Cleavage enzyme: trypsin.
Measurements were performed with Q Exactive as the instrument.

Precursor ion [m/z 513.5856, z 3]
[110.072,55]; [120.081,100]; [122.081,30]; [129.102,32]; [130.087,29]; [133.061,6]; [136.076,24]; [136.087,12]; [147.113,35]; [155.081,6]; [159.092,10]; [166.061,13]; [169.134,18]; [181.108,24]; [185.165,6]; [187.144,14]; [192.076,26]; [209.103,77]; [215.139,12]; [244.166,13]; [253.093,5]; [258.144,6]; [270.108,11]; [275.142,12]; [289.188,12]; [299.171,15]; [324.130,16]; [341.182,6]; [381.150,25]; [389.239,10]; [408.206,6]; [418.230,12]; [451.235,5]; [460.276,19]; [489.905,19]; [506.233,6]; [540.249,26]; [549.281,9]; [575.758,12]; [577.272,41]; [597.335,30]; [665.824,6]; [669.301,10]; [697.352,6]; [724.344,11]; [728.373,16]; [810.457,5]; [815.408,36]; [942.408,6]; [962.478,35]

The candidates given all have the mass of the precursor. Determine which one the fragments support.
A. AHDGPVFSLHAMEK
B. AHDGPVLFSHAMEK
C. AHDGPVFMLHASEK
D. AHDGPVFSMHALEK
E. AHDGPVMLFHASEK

Choose D, AHDGPVFSMHALEK. Matching b and y ions: 11 for A, 7 for B, 10 for C, 17 for D and 7 for E.

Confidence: 0.99
What each peak is: {"120.081": "Imm-F", "209.103": "b2+", "110.072": "Imm-H", "577.272": "b6+", "815.408": "y7+", "147.113": "y1+", "962.478": "y8+", "129.102": "y1-H2O+", "597.335": "y5+", "130.087": "y1-NH3+", "381.150": "b4+", "181.108": "a2+", "460.276": "y4+", "489.905": "y13+++", "324.130": "b3+", "728.373": "y6+", "299.171": "y5++", "575.758": "b11++", "270.108": "DGP internal", "724.344": "b7+", "389.239": "y3+", "549.281": "a6+", "155.081": "GP internal", "258.144": "y2-H2O+", "408.206": "y7++", "665.824": "y12++", "942.408": "b9+", "253.093": "HD internal"}